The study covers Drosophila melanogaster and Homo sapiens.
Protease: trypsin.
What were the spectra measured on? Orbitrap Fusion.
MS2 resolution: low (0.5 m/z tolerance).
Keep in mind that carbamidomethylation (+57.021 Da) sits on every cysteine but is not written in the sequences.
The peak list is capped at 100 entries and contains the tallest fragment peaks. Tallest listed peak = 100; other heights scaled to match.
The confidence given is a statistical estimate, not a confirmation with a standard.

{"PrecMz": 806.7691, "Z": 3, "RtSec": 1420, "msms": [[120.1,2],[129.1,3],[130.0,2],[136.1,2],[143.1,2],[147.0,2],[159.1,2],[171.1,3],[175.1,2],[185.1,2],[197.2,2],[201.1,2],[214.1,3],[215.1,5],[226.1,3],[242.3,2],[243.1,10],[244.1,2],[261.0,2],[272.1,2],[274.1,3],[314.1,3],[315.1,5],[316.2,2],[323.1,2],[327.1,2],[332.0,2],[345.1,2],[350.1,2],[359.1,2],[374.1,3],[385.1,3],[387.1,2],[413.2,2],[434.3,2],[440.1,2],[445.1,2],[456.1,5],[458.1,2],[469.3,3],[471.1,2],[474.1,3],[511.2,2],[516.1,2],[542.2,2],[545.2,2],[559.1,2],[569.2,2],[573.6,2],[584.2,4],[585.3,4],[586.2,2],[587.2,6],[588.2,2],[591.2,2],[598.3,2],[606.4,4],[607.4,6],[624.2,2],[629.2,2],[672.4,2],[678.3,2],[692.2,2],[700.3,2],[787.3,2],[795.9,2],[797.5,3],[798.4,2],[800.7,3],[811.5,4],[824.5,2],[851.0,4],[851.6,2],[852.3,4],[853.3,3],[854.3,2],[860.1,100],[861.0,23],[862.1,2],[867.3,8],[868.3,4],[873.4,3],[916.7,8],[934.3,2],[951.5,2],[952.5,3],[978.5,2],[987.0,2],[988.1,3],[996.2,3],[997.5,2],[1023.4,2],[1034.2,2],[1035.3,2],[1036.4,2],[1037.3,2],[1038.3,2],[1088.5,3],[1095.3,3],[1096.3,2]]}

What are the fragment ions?
  147.0 y(1)
  315.1 y(3)
  867.3 y(8)
  811.5 y(15)++
  860.1 y(16)++
  1088.5 y(21)++
  243.1 b(2)
  374.1 b(3)
  445.1 b(4)
  587.2 b(6)
  797.5 b(8)
  873.4 b(17)++
  129.1 y(1)-H2O
  215.1 a(2)
  588.2 b(6) isotope
  868.3 y(8) isotope

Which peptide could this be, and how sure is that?
LEMAAALPPQSTLVEPPKTEPAK (firm)